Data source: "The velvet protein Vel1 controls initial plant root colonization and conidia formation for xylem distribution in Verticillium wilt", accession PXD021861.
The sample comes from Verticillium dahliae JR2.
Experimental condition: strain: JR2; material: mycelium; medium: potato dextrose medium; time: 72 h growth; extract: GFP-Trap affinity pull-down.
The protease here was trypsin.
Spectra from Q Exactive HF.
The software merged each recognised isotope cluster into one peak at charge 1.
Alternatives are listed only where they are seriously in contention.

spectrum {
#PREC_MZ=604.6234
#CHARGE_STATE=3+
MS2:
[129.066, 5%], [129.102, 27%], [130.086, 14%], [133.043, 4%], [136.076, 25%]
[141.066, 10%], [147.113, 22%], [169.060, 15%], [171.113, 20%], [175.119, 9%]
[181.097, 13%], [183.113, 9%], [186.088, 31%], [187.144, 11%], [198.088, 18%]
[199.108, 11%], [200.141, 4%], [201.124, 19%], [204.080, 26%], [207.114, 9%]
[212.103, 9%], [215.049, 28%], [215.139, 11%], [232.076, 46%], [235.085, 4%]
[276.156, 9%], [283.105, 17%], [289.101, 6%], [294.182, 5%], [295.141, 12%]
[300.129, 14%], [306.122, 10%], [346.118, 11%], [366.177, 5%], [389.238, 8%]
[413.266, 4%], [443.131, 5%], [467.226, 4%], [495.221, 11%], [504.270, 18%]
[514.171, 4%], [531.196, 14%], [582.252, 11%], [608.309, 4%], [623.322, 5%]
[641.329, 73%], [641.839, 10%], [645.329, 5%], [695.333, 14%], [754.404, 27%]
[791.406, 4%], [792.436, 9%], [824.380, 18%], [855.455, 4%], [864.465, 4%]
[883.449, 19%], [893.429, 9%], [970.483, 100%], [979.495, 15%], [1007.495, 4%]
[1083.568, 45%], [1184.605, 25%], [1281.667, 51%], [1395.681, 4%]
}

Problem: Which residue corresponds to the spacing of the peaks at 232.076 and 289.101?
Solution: A difference of 57.025 is observed; it matches glycine (G), residue mass 57.021.

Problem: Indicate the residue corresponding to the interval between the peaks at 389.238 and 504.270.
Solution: The peaks are 115.032 apart, matching aspartate (D) with residue mass 115.027.

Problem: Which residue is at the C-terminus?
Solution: That is lysine (K).

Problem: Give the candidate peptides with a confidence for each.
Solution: AC(+57.02)GQNPTLSEIHDLEK
Estimated confidence: 0.99

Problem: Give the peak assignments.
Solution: [(147.113, "y1+"), (276.156, "y2+"), (389.238, "y3+"), (504.270, "y4+"), (641.329, "y5+"), (754.404, "y6+"), (883.449, "y7+"), (970.483, "y8+"), (1083.568, "y9+"), (1184.605, "y10+"), (1281.667, "y11+"), (232.076, "b2+"), (289.101, "b3+"), (531.196, "b5+"), (129.102, "y1-H2O+"), (130.086, "y1-NH3+"), (623.322, "y5-H2O+"), (514.171, "b5-NH3+"), (824.380, "b8-H2O+"), (204.080, "a2+"), (171.113, "int PT-CO"), (181.097, "int PT-H2O"), (183.113, "int LS-H2O"), (186.088, "int GQ"), (187.144, "int TL-CO"), (199.108, "int PT"), (201.124, "int LS"), (212.103, "int NP"), (215.139, "int TL"), (300.129, "int GQN"), (346.118, "int C(+57.02)GQ"), (366.177, "int IHD"), (467.226, "int SEIH"), (495.221, "int EIHD"), (133.043, "immonium C(cam)")]